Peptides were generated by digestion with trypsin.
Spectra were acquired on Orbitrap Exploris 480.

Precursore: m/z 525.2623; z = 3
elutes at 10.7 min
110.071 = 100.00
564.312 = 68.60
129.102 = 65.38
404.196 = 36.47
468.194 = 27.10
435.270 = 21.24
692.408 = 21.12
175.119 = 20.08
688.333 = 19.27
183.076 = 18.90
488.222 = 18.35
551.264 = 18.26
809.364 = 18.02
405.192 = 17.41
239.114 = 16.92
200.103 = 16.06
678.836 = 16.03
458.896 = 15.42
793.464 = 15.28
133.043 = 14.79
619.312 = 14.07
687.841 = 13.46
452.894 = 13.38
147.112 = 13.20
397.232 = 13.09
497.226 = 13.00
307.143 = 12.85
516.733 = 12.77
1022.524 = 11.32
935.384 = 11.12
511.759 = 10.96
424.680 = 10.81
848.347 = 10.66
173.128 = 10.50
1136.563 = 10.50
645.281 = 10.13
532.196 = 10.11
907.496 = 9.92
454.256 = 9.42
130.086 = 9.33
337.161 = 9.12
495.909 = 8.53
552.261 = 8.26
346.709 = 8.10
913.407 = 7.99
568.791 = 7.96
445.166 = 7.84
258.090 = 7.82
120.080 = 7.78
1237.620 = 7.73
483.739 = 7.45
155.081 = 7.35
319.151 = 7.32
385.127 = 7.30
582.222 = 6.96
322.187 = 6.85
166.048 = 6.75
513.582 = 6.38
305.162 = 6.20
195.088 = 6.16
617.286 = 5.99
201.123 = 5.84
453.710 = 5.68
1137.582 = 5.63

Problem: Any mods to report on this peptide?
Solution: Yes. What should be reported: deamidation on N6.

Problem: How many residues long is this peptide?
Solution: Length: 13 residues.

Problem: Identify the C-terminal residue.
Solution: It is arginine (R).

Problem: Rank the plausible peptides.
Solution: AQHTNN[Deamidated]NTKELFR, probability 90%

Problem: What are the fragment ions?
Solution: {"imm H": 110.071, "imm F": 120.080, "y1": 175.119, "b2-NH3": 183.076, "b2": 200.103, "internal-HT": 239.114, "y2-NH3": 305.162, "b3-H2O": 319.151, "y2": 322.187, "b3": 337.161, "y5++": 346.709, "y6++": 397.232, "y3": 435.270, "internal-TNN[Deamidated]N": 445.166, "y7++": 454.256, "y11+++": 458.896, "b9-NH3++": 497.226, "y4": 564.312, "y9++": 568.791, "y10++": 619.312, "y11-H2O++": 678.836, "y11++": 687.841, "y5": 692.408, "y6": 793.464, "y7": 907.496, "y8": 1022.524, "y9": 1136.563, "y10": 1237.620}